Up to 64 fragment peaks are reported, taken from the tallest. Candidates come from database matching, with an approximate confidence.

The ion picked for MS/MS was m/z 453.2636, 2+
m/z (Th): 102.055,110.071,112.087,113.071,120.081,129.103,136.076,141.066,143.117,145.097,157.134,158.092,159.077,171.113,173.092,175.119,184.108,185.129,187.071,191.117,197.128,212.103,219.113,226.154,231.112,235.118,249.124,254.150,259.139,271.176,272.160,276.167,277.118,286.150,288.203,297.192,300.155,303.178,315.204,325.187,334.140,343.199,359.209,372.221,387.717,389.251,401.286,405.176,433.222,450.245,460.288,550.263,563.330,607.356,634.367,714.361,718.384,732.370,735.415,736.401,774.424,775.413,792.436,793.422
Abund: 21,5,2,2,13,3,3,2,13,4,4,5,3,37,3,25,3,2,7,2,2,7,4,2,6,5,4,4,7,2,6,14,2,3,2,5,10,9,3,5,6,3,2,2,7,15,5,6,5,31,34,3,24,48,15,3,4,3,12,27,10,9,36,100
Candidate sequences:
- IGTAIFGAR	very high
Formula: C41H68N12O11 | Error: -0.4 ppm | Share of listed intensity explained: 45% | Cleavages seen: 7 of 8 | Protein: Pyridoxal phosphate homeostasis protein (yggS, Q1LJ66) | Position in protein: 220-228 | Taxon: Cupriavidus metallidurans
What each peak is: imm R-17 at 112.087, imm F at 120.081, int(GT-18) at 141.066, a2 at 143.117, int(TA-28) at 145.097, int(AI-28) at 157.134, y1-17 at 158.092, int(GT) at 159.077, b2 at 171.113, int(TA) at 173.092, y1 at 175.119, int(AI) at 185.129, b3-18 at 254.150, b3 at 272.160, y3-17 at 286.150, y3 at 303.178, a4 at 315.204, b4-18 at 325.187, b4 at 343.199, y7-18^2 at 359.209, y8-18^2 at 387.717, y4-17 at 433.222, y4 at 450.245, y5 at 563.330, y6 at 634.367, y7-17 at 718.384, y7 at 735.415, y8-18 at 774.424, y8-17 at 775.413, y8 at 792.436
Further peaks fit a co-eluting peptide: LGEFAITR, charge 2, m/z 453.76; its peaks: y2 at 276.167, b3 at 300.155, y3 at 389.251, y4 at 460.288, y5 at 607.356, y6 at 736.401, y7 at 793.422

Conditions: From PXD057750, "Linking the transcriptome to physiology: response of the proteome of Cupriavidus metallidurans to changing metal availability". The sample under study is from Cupriavidus metallidurans CH34. Conditions of this sample: medium: Tris-buffered mineral salt medium with sodium gluconate. The proteins had been digested by trypsin. MS/MS on Orbitrap Exploris 480, fragmentation by HCD.